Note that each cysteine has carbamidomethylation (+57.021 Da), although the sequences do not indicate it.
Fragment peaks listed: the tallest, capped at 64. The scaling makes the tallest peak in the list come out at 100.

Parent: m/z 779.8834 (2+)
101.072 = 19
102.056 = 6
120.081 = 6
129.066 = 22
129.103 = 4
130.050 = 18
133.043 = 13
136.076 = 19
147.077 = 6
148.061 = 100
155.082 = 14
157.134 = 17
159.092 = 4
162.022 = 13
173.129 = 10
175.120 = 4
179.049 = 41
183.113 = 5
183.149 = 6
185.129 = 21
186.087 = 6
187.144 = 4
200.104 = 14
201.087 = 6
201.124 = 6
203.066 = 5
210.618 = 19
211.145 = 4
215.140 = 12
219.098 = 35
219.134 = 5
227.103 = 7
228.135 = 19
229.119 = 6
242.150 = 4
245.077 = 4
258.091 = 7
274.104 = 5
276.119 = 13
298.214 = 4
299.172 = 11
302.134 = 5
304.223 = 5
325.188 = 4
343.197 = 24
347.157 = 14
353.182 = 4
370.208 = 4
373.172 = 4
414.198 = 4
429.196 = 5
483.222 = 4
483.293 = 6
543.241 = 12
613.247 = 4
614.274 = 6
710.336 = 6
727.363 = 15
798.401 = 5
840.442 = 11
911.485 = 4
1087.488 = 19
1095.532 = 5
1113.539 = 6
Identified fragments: [(148.061, "y1"), (219.098, "y2"), (129.066, "int(AG)"), (185.129, "b2"), (101.072, "int(AG-CO)"), (228.135, "int(IN)"), (130.050, "y1-H2O"), (157.134, "a2"), (727.363, "b7"), (347.157, "y4"), (200.104, "int(AGA)"), (276.119, "y3"), (543.241, "y6-H2O"), (299.172, "int(INA)"), (840.442, "b8"), (102.056, "Imm-E"), (483.293, "b5"), (1113.539, "b11"), (201.087, "y2-H2O"), (186.087, "int(NA)"), (710.336, "b7-NH3"), (302.134, "int(SDV)"), (429.196, "int(ADEL)"), (203.066, "int(SD)"), (274.104, "int(ASD)"), (1095.532, "b11-H2O"), (373.172, "int(ASDV)"), (414.198, "int(INAD)"), (911.485, "b9"), (245.077, "int(DE)"), (298.214, "b3")]
Call: ALINADELASDVAGAE
Match confidence: very strong, 99%
Modifications: none
Mass error: +0.0 ppm
Cleavages seen: 11 of 15
Protein match: Spectrin alpha chain, non-erythrocytic 1 (SPTAN1, Q13813)
Protein's organism: Homo sapiens
Order taken from the database: A1-L2, N4-A5, D6-E7, S10-D11

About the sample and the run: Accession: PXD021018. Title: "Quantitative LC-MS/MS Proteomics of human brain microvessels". Organism: Homo sapiens. Recorded for this sample: material: brain microvessels; extract: tryptic peptides (FASP). Protease for the digest: trypsin. Mass spectrometer Q Exactive HF, fragmentation HCD.